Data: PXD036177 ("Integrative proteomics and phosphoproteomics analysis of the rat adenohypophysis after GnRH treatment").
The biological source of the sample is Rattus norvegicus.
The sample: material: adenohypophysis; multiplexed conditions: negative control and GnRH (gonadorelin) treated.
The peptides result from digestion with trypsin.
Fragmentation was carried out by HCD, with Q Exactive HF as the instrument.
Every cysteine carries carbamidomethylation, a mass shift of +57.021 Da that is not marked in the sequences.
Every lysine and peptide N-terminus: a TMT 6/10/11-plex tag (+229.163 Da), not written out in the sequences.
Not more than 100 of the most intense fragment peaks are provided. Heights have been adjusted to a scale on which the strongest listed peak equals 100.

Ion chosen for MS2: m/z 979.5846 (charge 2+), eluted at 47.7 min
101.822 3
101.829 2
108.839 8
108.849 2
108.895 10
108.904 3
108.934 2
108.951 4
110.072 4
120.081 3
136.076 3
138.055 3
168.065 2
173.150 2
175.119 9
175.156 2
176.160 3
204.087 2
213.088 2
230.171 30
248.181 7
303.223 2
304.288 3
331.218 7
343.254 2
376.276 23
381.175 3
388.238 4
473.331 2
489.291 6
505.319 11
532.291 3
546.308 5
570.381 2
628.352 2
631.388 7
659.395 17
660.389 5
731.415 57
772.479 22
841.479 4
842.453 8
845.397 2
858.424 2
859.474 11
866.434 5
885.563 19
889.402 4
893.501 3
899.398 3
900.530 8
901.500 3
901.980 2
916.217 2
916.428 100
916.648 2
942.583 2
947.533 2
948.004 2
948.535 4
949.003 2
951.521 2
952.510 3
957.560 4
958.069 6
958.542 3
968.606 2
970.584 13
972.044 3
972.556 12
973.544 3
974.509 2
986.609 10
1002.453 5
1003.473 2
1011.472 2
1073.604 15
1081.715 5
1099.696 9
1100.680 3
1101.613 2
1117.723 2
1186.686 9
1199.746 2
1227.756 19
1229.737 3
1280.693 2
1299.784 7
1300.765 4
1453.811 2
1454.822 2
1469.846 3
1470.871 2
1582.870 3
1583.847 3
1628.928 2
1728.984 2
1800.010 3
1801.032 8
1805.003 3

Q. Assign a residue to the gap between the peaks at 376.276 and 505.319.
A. The gap is 129.043, which matches glutamate (E), residue mass 129.043.

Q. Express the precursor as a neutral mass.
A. The neutral mass is 1957.155 Da, from (m/z − 1.00728) × 2.

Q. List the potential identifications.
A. TGTGLLLTLQPEEK
Confidence in the match: 0.99
Competing matches: n/a

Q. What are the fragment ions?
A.
ion	m/z
whole tag	230.17
a1+	303.22
b1+	331.22
y1+	376.28
b2+	388.24
b3+	489.29
y2+	505.32
b4+	546.31
b5+	659.40
y4+	731.42
b6+	772.48
y5-NH3+	842.45
y5+	859.47
b7+	885.56
b8-H2O+	968.61
precursor-H2O++	970.58
y6+	972.56
b8+	986.61
y7+	1073.60
b9+	1099.70
y8+	1186.69
b10+	1227.76
y9+	1299.78

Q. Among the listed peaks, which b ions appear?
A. b1, b2, b3, b4, b5, b6, b7, b8, b9 and b10.

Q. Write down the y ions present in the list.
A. y1, y2, y4, y5, y6, y7, y8 and y9.